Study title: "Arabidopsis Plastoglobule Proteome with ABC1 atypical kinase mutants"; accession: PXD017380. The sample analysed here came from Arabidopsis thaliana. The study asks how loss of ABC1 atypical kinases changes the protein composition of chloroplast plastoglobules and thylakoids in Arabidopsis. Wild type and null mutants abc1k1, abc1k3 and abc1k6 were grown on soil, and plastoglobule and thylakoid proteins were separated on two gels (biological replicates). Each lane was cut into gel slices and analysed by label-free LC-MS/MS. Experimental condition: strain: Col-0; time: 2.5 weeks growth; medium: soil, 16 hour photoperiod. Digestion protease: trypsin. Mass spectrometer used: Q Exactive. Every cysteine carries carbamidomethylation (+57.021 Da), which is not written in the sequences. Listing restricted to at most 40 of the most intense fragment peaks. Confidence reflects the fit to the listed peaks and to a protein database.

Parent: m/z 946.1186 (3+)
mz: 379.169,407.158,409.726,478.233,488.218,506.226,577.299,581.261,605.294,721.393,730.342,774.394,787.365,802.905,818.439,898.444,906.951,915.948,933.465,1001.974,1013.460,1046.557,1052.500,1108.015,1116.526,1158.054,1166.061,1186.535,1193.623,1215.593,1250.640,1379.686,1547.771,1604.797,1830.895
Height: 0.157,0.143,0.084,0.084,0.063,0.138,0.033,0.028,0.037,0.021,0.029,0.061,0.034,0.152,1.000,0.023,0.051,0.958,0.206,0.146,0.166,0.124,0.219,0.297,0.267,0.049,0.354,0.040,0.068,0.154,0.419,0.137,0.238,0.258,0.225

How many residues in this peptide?
A total of 27 residues.

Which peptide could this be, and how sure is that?
* SDGFVVQTGDPEGPAEGFIDPSTEKTR [almost certain]

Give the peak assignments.
- 721.39: y6
- 818.44: y7
- 409.73: y7^2
- 933.47: y8
- 1046.56: y9
- 1193.62: y10
- 1250.64: y11
- 1379.69: y12
- 1547.77: y14
- 774.39: y14^2
- 1604.80: y15
- 802.91: y15^2
- 1830.90: y17
- 915.95: y17^2
- 1001.97: y19^2
- 1052.50: y20^2
- 1116.53: y21^2
- 1166.06: y22^2
- 1215.59: y23^2
- 407.16: b4
- 506.23: b5
- 605.29: b6
- 906.95: y17-18^2
- 1108.02: y21-17^2
- 488.22: b5-18
- 478.23: a5
- 577.30: a6
- 581.26: internal PEGPAE

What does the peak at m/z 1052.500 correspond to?
The annotation at m/z 1052.500 is y20^2, which stands for the last 20 residues (TGDPEGPAEGFIDPSTEKTR), charge 2+.

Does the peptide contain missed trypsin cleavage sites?
1, on the C-terminal side of K25.

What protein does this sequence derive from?
Peptidyl-prolyl cis-trans isomerase CYP38, chloroplastic (CYP38, Q9SSA5), residues 291 to 317.